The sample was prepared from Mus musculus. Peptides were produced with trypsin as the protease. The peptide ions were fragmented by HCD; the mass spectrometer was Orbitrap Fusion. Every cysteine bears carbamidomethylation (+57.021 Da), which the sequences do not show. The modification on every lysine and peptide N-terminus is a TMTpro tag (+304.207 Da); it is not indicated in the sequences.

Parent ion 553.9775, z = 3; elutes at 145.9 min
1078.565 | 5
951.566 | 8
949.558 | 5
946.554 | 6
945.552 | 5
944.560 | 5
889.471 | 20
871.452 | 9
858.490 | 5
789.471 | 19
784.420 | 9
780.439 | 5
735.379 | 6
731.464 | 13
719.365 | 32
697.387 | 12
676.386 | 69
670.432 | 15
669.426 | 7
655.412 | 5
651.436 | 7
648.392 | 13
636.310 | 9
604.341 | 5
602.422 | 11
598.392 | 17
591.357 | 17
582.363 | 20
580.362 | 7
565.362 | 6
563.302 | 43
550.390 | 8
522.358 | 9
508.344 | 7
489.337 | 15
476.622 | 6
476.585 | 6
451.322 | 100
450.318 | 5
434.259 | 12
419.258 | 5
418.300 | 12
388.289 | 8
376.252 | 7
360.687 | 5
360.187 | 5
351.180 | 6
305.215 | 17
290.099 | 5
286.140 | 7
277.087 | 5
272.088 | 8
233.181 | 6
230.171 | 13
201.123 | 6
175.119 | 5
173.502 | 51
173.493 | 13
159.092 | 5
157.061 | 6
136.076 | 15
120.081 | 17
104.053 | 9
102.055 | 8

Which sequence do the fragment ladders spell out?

Precursor m/z 553.9775 at 3+ works out to 1658.911 Da neutral mass.

Stepping through the y ions from the C-terminus, beginning from water plus a proton (19.018):
y1 451.322: +432.304 = K(+304.21)
y2 582.363: +131.041 = M
y3 697.387: +115.024 = D
y4 784.420: +87.033 = S
y5 871.452: +87.032 = S
How far from the last y ion to MH+? 788.47 = a gap, left open

With a proton (1.007) as the starting point, the b ladder from the N-terminus reads:
b1 434.259: +433.252 = E with the terminal +304.21
b2 563.302: +129.043 = E
b3 676.386: +113.084 = L/I
b4 789.471: +113.085 = L/I
b? 1078.565: +289.094 = a gap, left open
From the final b ion to the whole peptide (MH+ minus water): 563.34 = a gap that may be K(+304.21) + M (this step gives no order)

The spectrum matches EELLSSDMK, whose calculated mass is 1658.905 Da. Note that the steps do not separate L from I.

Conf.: 99%
Peak assignments: imm(E) (102.055); imm(M) (104.053); int SSD-H2O (272.088); int SSD (290.099); tag ion (305.215); b(1)+ (434.259); y(1)+ (451.322); b(2)+ (563.302); y(2)+ (582.363); a(3)+ (648.392); b(3)+ (676.386); y(3)+ (697.387); y(4)+ (784.420); b(4)+ (789.471); b(5)-H2O+ (858.490); y(5)+ (871.452); b(7)+ (1078.565)
Probable co-eluting peptide: NGQDLGVAFK [z=3] - y(2)+ (598.392); b(3)+ (604.341); y(3)+ (669.426); b(4)+ (719.365); b(6)+ (889.471)